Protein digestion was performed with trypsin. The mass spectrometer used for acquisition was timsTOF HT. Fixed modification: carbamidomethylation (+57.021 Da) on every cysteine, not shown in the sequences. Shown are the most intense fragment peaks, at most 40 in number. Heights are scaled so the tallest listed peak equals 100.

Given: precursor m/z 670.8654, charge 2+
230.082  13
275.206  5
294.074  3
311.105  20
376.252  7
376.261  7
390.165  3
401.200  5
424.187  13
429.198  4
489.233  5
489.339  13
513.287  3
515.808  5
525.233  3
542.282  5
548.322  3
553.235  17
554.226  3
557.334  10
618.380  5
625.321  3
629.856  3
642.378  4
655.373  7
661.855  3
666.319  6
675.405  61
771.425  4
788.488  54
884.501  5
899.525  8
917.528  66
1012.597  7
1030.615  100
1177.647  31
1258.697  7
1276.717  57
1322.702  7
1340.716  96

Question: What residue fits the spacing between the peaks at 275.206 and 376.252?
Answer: Spacing 101.046 -> threonine (T), residue mass 101.048.

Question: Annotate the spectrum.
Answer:
y2 +KK 275.206
y3 +T 376.252
y4 +I 489.339
y5 +E 618.380
y6 +G 675.405
y7 +I 788.488
y8 +E 917.528
y9 +I 1030.615
y9++ 515.808
y10 +M(+15.99) 1177.647
b2 +YM(+15.99) 311.105
b3 +I 424.187
b4 +E 553.235
b5 +I 666.319
y8-H2O 899.525
y9-H2O 1012.597
b4-CH4SO 489.233
a4 525.233
parent-H2O++ 661.855
parent 1340.716
internal M(+15.99)IE 390.165
internal GEIT 401.200
internal EIGE 429.198

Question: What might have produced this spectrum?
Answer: YM(+15.99)IEIGEITKK
Assignment confidence: almost certain, 99%
Also possible: none in contention